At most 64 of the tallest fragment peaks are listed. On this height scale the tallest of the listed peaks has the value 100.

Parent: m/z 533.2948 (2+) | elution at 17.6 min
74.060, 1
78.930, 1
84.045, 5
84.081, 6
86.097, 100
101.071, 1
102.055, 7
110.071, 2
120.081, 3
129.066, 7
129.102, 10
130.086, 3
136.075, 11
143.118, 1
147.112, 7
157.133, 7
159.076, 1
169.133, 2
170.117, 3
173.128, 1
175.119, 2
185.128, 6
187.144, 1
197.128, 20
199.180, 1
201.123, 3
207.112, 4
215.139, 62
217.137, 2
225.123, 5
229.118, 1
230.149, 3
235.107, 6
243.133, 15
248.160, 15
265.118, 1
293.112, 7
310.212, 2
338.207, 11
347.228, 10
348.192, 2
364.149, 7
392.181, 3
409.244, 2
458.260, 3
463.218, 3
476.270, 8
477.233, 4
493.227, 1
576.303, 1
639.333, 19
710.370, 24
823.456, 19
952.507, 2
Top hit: EILAYEVTK (0.99)
Mods: none; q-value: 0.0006; Protein: Tyrosine--tRNA ligase (tyrS, L7VLL2); Organism: Thermoclostridium stercorarium; Precursor neutral mass: 1064.575 Da; Order not fixed by the main ion series: E1-I2
Labelled peaks: 86.10 L/I immonium | 215.14 a2 | 710.37 y6 | 823.46 y7 | 639.33 y5 | 248.16 y2 | 243.13 b2 | 338.21 b3-H2O | 136.08 Y immonium | 129.10 y1-H2O | 347.23 y3 | 476.27 y4 | 364.15 internal AYE | 293.11 internal YE | 157.13 internal LA-CO | 102.06 a1 | 147.11 y1 | 235.11 internal AY | 185.13 internal LA | 84.08 K-NH3 immonium | 225.12 b2-H2O | 84.05 E-H2O immonium | 477.23 internal LAYE | 207.11 internal AY-CO | 230.15 y2-H2O | 130.09 y1-NH3 | 458.26 y4-H2O | 201.12 internal VT | 463.22 internal AYEV | 392.18 internal YEV | 409.24 b4-H2O | 348.19 internal LAY | 265.12 internal YE-CO | 229.12 internal EV | 74.06 T immonium | 493.23 internal YEVT | 173.13 internal VT-CO

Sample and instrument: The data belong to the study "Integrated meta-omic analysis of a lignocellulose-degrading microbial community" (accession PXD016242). Sample conditions: organism: SEM1b microbial consortium (Ruminiclostridium thermocellum, Coprothermobacter proteolyticus, Methanothermobacter thermautotrophicus and others); material: cells from culture; medium: spruce cellulose medium; time: 18 h. Cleaved with trypsin. Instrument used: Q Exactive. Fragmentation used: HCD.